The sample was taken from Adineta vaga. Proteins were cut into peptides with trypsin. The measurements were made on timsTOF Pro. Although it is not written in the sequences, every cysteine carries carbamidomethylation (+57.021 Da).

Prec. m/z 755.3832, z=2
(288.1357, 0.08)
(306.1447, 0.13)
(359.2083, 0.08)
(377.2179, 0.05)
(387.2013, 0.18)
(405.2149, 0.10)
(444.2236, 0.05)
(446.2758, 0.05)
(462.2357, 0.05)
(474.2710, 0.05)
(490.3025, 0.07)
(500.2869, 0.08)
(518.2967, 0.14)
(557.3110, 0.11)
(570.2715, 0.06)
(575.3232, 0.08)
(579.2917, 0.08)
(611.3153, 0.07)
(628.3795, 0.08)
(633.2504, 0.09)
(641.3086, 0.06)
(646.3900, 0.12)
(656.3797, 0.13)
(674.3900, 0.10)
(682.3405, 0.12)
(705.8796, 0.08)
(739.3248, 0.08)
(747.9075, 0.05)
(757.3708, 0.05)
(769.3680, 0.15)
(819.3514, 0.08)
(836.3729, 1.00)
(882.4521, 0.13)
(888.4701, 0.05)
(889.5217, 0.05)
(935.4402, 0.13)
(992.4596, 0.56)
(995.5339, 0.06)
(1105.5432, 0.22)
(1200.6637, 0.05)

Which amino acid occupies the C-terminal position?
K, that is, lysine.

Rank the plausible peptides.
GFTVLGVPCNNFGK - near certain

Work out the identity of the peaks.
288.1357 -> b3-H2O, 306.1447 -> b3, 377.2179 -> a4, 387.2013 -> b4-H2O, 405.2149 -> b4, 490.3025 -> a5, 500.2869 -> b5-H2O, 518.2967 -> b5, 557.3110 -> b6-H2O, 575.3232 -> b6, 579.2917 -> y5, 633.2504 -> internal PCNNF, 646.3900 -> a7, 656.3797 -> b7-H2O, 674.3900 -> b7, 739.3248 -> y6, 819.3514 -> y7-NH3, 836.3729 -> y7, 935.4402 -> y8, 992.4596 -> y9, 1105.5432 -> y10

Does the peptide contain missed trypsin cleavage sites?
No site was missed.